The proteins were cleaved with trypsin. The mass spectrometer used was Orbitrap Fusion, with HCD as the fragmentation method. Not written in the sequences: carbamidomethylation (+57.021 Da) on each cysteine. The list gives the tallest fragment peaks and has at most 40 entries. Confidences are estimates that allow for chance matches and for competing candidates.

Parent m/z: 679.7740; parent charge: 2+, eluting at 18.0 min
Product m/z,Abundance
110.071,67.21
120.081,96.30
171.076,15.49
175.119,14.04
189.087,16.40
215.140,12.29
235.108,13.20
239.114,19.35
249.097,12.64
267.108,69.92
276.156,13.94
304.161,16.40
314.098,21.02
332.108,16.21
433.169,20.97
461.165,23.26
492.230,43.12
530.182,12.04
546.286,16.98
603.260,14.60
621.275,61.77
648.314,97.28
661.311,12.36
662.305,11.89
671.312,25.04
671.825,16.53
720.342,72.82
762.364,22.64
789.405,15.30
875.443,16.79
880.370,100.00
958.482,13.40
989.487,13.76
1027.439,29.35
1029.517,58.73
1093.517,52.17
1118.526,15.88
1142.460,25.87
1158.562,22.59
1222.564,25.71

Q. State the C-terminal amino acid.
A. The residue is lysine (K).

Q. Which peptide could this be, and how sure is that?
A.
* ESDFCVESEEK	secure

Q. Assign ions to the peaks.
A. 276.16 = y2, 492.23 = y4, 621.28 = y5, 720.34 = y6, 880.37 = y7, 1027.44 = y8, 1142.46 = y9, 332.11 = b3, 603.26 = y5-H2O, 314.10 = b3-H2O, 461.17 = b4-H2O, 189.09 = a2, 120.08 = immonium F
Further peaks fit a co-eluting peptide: HEAM[Oxidation]ITDLEER [z=2] - 175.12 = y1, 267.11 = b2, 304.16 = y2, 546.29 = y4, 661.31 = y5, 762.36 = y6, 875.44 = y7, 1093.52 = y9, 1222.56 = y10